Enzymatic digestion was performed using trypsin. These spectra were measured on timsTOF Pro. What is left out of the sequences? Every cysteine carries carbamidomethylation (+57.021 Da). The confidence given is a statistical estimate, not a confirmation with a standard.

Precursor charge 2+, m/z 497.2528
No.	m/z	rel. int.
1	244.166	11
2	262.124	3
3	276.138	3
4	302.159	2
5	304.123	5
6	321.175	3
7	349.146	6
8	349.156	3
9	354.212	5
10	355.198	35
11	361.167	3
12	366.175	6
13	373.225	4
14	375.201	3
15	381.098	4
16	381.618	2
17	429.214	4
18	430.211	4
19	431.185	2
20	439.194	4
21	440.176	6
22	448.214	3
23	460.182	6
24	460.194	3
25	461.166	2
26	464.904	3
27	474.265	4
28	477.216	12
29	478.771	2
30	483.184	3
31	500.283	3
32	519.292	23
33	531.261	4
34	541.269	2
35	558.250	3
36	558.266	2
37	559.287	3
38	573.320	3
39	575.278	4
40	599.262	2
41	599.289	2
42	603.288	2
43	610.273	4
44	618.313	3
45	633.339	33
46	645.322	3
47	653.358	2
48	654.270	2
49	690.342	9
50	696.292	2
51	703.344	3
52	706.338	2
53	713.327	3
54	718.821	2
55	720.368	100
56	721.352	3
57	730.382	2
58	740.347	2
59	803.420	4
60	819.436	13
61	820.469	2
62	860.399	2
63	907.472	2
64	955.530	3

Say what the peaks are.
244.166,y2
519.292,y4
633.339,y5
720.368,y6
819.436,y7
354.212,y3-H2O
355.198,y3-NH3
703.344,y6-NH3

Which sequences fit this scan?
{"SSVSNFQPK": 0.99}